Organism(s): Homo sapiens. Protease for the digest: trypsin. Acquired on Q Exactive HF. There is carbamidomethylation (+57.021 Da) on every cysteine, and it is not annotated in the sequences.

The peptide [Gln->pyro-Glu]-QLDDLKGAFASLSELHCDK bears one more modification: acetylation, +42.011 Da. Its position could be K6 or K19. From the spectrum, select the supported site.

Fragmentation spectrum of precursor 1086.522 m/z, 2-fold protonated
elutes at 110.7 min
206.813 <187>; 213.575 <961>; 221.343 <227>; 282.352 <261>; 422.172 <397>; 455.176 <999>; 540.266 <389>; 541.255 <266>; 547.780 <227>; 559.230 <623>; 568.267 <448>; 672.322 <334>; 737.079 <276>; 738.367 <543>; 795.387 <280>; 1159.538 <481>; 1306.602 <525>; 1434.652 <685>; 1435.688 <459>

Fits K6, not K19: y4 at 559.230, b6 at 738.367 and y13 at 1434.652. So it is K6: [Gln->pyro-Glu]-QLDDLK[Acetyl]GAFASLSELHCDK.

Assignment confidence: 99%
Peak assignments: b4 455.176, y13 1434.652, y4 559.230, b6 738.367, y11 1306.602, y10 1159.538, b5 568.267, y3 422.172, a5 540.266, y5 672.322, b7 795.387